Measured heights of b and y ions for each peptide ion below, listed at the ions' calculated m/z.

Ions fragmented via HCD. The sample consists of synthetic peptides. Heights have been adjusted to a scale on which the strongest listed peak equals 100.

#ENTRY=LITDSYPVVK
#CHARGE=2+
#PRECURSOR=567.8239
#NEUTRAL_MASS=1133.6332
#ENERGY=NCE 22
Ion m/z, INTENSITY, assignment
147.113, 3, y(1)
227.175, 61, b(2)
246.181, 2, y(2)
328.223, 7, b(3)
442.302, 6, y(4)
443.250, 2, b(4)
454.740, 12, y(8)^2
511.282, 4, y(9)^2
530.282, 2, b(5)
605.366, 4, y(5)
692.398, 8, y(6)
807.425, 11, y(7)
908.472, 100, y(8)
1021.556, 2, y(9)

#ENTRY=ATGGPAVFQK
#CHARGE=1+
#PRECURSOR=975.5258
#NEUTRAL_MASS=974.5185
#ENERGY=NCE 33
Ion m/z, INTENSITY, assignment
147.113, 10, y(1)
173.092, 3, b(2)
275.171, 20, y(2)
287.135, 12, b(4)
384.188, 27, b(5)
422.240, 100, y(3)
455.225, 60, b(6)
521.308, 42, y(4)
554.293, 57, b(7)
592.345, 4, y(5)
689.398, 42, y(6)
701.362, 20, b(8)
746.420, 18, y(7)
803.441, 35, y(8)
829.420, 8, b(9)
904.489, 8, y(9)

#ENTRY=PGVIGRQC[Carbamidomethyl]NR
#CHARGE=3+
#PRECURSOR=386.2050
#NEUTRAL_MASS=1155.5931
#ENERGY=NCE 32
Ion m/z, INTENSITY, assignment
155.081, 11, b(2)
175.119, 8, y(1)
254.150, 2, b(3)
289.162, 1, y(2)
395.690, 8, y(6)^2
449.193, 2, y(3)
452.233, 17, y(7)^2
501.767, 16, y(8)^2
530.277, 100, y(9)^2
577.251, 4, y(4)
903.458, 3, y(7)

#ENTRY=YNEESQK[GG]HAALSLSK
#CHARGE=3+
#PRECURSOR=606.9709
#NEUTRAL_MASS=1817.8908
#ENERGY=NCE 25
Ion m/z, INTENSITY, assignment
147.113, 4, y(1)
234.145, 4, y(2)
278.114, 31, b(2)
407.156, 7, b(3)
413.743, 3, y(8)^2
434.261, 4, y(4)
534.812, 6, y(9)^2
536.199, 4, b(4)
547.345, 4, y(5)
565.747, 3, b(8)^2
598.841, 3, y(10)^2
618.382, 7, y(6)
642.357, 30, y(11)^2
689.419, 6, y(7)
706.878, 35, y(12)^2
771.400, 100, y(13)^2
826.478, 6, y(8)
828.421, 53, y(14)^2
836.900, 4, b(14)^2

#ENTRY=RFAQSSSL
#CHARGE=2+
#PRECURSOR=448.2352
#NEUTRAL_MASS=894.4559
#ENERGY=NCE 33
Ion m/z, INTENSITY, assignment
132.102, 98, y(1)
219.134, 100, y(2)
252.140, 20, b(4)^2
295.656, 3, b(5)^2
304.177, 15, b(2)
306.166, 2, y(3)
375.214, 50, b(3)
503.272, 91, b(4)
590.305, 65, b(5)
677.337, 75, b(6)
764.369, 65, b(7)